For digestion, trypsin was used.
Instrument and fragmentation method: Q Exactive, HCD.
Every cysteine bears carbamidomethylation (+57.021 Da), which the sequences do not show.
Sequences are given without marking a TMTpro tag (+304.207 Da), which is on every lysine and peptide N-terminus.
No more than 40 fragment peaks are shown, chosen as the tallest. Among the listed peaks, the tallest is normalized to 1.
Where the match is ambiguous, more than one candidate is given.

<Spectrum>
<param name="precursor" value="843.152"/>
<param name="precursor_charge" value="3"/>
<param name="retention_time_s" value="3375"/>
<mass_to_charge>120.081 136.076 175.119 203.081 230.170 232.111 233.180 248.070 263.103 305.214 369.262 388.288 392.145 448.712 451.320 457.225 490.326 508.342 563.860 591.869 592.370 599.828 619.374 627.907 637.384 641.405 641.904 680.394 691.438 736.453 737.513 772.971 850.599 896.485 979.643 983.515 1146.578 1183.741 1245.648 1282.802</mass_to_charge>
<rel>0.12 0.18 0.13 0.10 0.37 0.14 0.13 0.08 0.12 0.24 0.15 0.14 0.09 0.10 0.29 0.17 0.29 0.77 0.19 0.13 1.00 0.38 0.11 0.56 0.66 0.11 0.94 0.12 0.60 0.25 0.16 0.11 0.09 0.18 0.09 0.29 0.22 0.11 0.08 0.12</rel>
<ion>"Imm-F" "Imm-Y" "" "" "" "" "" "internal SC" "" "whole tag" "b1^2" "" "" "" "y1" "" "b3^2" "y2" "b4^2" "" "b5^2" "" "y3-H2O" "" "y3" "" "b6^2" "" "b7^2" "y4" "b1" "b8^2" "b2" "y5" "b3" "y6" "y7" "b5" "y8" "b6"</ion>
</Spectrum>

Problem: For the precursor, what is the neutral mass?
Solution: The value is 2526.434 Da, the product of (m/z − 1.00728) and 3.

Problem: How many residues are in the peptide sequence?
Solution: The peptide has 14 residues.

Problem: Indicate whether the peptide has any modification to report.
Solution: No modifications to list.

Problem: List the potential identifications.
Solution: KIEFGVVYSCVEGK
Reliability: 99%
Lower-ranked matches: none in contention

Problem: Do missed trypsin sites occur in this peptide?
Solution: The missed-cleavage count is 1, with no cut after K1.

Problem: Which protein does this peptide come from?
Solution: Inositol monophosphatase 1 (IMPA1, P29218), residues 116 to 129.

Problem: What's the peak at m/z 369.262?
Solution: m/z 369.262: b1^2, the first residue (K), charge 2+.